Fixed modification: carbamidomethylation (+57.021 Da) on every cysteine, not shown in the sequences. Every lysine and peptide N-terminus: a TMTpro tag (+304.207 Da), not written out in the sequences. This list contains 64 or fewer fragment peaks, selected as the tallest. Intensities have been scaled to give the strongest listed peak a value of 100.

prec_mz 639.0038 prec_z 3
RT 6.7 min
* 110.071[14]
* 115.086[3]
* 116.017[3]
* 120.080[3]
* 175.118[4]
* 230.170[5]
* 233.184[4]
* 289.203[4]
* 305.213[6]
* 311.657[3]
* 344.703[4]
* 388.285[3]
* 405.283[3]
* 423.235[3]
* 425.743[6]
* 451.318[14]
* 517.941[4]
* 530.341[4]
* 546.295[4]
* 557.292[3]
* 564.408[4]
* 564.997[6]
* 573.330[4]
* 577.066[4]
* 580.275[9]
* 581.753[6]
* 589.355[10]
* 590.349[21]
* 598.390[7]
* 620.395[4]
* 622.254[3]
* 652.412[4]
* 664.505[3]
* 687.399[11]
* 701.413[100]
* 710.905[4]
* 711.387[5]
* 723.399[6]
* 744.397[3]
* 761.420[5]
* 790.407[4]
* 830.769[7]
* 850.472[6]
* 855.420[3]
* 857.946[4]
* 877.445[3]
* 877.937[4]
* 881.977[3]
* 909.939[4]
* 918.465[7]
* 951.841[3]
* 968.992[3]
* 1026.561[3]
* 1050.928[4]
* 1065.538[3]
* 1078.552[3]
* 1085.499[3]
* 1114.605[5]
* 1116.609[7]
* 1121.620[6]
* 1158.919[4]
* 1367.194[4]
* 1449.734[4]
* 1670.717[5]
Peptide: DCPLQFHDFK
Certainty: very high, 99%
Formula: C75[13C]14H133N17[15N]4O23S
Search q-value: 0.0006
Protein match: Transcriptional adapter 3 (TADA3, O75528)
Order not fixed by the main ion series: D1-C2, P3-L4, H7-D8
Ion assignments: 451.318 y_1, 598.390 y_2, 850.472 y_4, 425.743 y_4^2, 580.275 b_2, 790.407 b_4, 918.465 b_5, 1065.538 b_6, 110.071 imm(H), 120.080 imm(F), 305.213 intact tag

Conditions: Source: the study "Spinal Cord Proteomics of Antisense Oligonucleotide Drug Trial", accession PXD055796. Sample: Homo sapiens. Urea lysis, LysC/trypsin digestion, HLB desalting, TMT labelling with a pooled internal standard per batch, high-pH reversed-phase offline fractionation, nano C18 180-min gradient, data-dependent HCD MS/MS on Orbitrap Astral. Recorded for this sample: run type: fraction series; material: spinal cord tissue; extract: high-pH reversed-phase peptide fraction; fraction: 87. Digestion enzyme: trypsin. Run on Orbitrap Astral, fragmented with HCD.